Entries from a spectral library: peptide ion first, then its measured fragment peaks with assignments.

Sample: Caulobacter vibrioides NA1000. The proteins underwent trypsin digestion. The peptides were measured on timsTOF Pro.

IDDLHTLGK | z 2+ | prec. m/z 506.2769
201.126:11% (a(2))
230.120:9%
231.090:10%
251.104:7%
282.114:6%
301.184:4%
316.181:9%
317.235:4%
336.128:7%
344.145:21% (b(3))
348.195:9%
352.838:5%
362.183:17%
366.185:11%
373.794:7%
375.130:7%
383.211:12% (y(7)-H2O 2+)
383.289:10%
390.136:5%
390.781:12%
393.214:7%
404.796:6%
418.267:35% (y(4))
425.155:6%
429.781:6%
433.799:16%
434.808:9%
443.806:7%
446.800:10%
447.791:8%
448.820:10%
449.740:9% (y(8) 2+)
451.195:8%
451.814:4%
453.823:5%
458.283:8%
467.265:12%
468.224:6%
480.245:7%
481.200:18%
497.273:31% (precursor-H2O 2+)
504.299:5%
512.145:7%
521.486:4%
537.313:7% (y(5)-H2O)
539.234:3%
544.232:8%
545.322:11%
555.262:8%
555.327:81% (y(5))
564.242:5%
565.239:6%
566.294:6%
582.242:8%
582.257:5%
583.255:8%
596.798:7%
603.342:9%
605.284:8%
609.303:4%
610.387:4%
615.302:6%
622.333:7%
635.262:4%
637.319:7%
649.340:6%
650.333:6%
650.389:5% (y(6)-H2O)
651.298:8%
664.376:7%
668.405:12% (y(6))
680.323:6%
680.686:5%
682.059:5%
695.335:27% (b(6))
701.392:22%
708.331:4%
713.393:5%
753.356:5%
762.253:3%
762.358:5%
763.416:5%
765.430:5% (y(7)-H2O)
766.411:24% (y(7)-NH3)
783.429:69% (y(7))
787.442:6%
802.398:4%
809.416:9%
830.422:6%
832.381:4%
832.436:5%
853.381:5%
865.431:8% (b(8))
881.459:24%
883.450:6%
898.453:100% (y(8))
899.439:6%
900.469:12%
966.472:13%
1011.547:87% (precursor)
Conf.: secure